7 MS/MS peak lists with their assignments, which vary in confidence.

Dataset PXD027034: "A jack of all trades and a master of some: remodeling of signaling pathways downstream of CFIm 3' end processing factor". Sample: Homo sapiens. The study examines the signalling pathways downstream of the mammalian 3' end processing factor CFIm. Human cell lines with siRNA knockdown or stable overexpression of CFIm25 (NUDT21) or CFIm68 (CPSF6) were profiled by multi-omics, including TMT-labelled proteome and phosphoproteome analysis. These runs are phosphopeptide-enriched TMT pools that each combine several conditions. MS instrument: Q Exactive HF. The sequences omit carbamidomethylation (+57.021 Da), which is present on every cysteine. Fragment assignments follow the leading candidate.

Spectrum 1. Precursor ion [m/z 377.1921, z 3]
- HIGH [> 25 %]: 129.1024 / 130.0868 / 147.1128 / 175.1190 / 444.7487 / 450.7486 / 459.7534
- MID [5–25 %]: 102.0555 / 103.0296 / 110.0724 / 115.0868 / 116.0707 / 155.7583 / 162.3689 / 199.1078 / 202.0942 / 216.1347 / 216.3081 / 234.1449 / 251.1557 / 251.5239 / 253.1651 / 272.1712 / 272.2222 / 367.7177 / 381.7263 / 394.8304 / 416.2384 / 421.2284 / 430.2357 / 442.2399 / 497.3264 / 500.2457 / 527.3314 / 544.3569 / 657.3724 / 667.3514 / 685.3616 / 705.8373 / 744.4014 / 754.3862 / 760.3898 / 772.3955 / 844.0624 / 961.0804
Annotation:
- y1+ +K, 147.1128
- y2+ +S, 234.1449
- y7++, 381.7263
- y1-H2O+, 129.1024
- y1-NH3+, 130.0868
- y2-H2O+, 216.1347
- y8-H3PO4++, 416.2384
- y9-H3PO4++, 459.7534
- y9-NH3++, 500.2457
Matches: {"LSS(ph)LRASTSK": "fair", "LSSLRAS(ph)TSK": "speculative", "LS(ph)SLRASTSK": "speculative"}
Source protein: Small ribosomal subunit protein eS6 (RPS6, P62753) | Protein's organism: Homo sapiens

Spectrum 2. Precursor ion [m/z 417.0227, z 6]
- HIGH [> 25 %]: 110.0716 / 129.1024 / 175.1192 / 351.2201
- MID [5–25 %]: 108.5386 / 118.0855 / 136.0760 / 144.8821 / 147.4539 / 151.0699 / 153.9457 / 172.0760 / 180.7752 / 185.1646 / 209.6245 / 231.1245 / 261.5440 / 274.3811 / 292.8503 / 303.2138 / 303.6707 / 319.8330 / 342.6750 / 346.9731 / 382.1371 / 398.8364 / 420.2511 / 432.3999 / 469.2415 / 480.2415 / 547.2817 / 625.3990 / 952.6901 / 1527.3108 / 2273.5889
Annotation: no ion series assigned
Matches: unknown

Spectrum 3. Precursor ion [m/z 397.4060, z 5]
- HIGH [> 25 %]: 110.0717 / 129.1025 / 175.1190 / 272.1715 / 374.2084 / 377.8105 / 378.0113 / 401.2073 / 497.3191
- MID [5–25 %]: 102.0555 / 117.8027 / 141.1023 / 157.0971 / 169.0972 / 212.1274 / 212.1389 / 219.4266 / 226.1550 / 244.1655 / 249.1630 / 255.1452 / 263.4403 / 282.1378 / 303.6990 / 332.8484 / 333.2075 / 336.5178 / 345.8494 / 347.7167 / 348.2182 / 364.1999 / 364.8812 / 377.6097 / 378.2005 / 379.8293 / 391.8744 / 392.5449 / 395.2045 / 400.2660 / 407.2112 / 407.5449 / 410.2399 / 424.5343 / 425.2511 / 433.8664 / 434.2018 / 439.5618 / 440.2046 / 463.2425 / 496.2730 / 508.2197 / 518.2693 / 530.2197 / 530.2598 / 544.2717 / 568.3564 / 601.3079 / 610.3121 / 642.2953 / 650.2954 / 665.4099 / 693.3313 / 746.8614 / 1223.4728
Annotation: no ion series assigned
Matches: unidentified

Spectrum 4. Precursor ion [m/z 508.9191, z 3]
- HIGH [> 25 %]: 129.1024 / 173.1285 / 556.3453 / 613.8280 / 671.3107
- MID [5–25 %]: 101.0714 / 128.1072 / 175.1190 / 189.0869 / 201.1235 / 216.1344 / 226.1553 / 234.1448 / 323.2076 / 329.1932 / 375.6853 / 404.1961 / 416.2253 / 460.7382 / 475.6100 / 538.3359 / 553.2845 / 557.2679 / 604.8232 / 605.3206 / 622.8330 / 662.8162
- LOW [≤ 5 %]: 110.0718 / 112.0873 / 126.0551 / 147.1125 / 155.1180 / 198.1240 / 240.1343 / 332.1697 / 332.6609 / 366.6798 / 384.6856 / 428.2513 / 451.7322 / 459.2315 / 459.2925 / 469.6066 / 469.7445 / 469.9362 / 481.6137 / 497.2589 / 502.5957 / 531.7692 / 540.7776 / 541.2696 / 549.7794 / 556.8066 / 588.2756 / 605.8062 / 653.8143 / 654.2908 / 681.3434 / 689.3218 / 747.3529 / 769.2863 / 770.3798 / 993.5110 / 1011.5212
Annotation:
- y1+ +K, 147.1125
- y2+ +S, 234.1448
- y4+ +PK, 459.2925
- y5+ +P, 556.3453
- y10+++, 404.1961
- y11++ +N, 662.8162
- b2+ +TV, 201.1235
- y1-H2O+, 129.1024
- y2-H2O+, 216.1344
- y5-H2O+, 538.3359
- y10-H3PO4++, 556.8066
- y11-H3PO4++, 613.8280
- y11-H2O++, 653.8143
- b7-H2O+, 770.3798
- a2+, 173.1285
- ST internal, 189.0869
- PK internal, 226.1553
- PPK internal, 323.2076
- NSTR internal, 459.2315
- imm(R-NH3), 112.0873
Matches: {"TVNSTRET(ph)PPKSK": "tentative", "TVNS(ph)TRETPPKSK": "speculative", "TVNST(ph)RETPPKSK": "speculative"}
Source protein: Heterochromatin protein 1-binding protein 3 (HP1BP3, Q5SSJ5) | Protein's organism: Homo sapiens

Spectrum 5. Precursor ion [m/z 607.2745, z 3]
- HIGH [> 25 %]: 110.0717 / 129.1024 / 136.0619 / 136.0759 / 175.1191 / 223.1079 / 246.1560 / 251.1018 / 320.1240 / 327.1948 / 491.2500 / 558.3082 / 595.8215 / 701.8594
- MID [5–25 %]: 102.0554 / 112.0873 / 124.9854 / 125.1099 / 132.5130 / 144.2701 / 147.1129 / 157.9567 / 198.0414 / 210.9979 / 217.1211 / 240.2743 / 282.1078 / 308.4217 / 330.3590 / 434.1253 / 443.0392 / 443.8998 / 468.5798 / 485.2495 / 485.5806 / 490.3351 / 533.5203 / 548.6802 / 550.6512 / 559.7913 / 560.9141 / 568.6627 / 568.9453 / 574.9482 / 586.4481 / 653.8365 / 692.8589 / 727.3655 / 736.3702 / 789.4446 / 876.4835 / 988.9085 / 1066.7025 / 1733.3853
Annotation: no ion series assigned
Matches: no reliable match

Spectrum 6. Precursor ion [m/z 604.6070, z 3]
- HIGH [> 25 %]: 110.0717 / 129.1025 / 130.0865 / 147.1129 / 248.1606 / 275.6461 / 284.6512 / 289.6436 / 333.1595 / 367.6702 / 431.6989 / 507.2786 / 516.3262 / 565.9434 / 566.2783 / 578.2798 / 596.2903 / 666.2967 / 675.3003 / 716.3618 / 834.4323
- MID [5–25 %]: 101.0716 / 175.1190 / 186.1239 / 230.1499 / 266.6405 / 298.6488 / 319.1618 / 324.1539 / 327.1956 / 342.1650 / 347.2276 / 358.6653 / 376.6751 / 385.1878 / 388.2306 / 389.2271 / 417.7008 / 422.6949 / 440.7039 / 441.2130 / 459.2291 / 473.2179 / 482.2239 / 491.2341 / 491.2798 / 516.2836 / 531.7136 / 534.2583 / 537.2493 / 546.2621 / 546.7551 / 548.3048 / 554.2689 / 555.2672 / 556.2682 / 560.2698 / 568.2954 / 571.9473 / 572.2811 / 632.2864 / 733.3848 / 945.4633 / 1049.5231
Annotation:
- y1+ +K, 147.1129
- y2+ +T, 248.1606
- y3+ +V, 347.2276
- y5+ +GS, 491.2798
- y6+ +G, 548.3048
- y8+ +QG, 733.3848
- y9+ +T, 834.4323
- y11+ +SQ, 1049.5231
- b5+, 459.2291
- b6+ +H, 596.2903
- b6++, 298.6488
- y1-H2O+, 129.1025
- y1-NH3+, 130.0865
- y2-H2O+, 230.1499
- y8-NH3+, 716.3618
- y10-NH3+, 945.4633
- b6-H2O+, 578.2798
- b6-H2O++, 289.6436
- b7-H3PO4++, 333.1595
- b8-H3PO4++, 376.6751
- b9-H3PO4++, 440.7039
- b10-H3PO4++, 491.2341
- a6+, 568.2954
- precursor-H3PO4+++, 571.9473
- imm(Q), 101.0716
- imm(H), 110.0717
- b9-H3PO4++ isotope, 441.2130
- precursor-H3PO4+++ isotope, 572.2811
Matches: {"GRASSHS(ph)SQTQGGGSVTK": "fair", "GRASSHSS(ph)QTQGGGSVTK": "speculative", "GRAS(ph)SHSSQTQGGGSVTK": "speculative", "GRASS(ph)HSSQTQGGGSVTK": "speculative"}
Source protein: Prelamin-A/C (LMNA, P02545) | Protein's organism: Homo sapiens

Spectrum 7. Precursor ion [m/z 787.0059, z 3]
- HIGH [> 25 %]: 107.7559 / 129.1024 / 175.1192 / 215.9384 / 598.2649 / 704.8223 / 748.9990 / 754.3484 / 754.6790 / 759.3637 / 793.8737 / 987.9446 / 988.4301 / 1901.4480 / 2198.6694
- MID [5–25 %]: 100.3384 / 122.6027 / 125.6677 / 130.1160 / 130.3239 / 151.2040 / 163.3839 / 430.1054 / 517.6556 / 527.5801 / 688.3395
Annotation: no ion series assigned
Matches: unassigned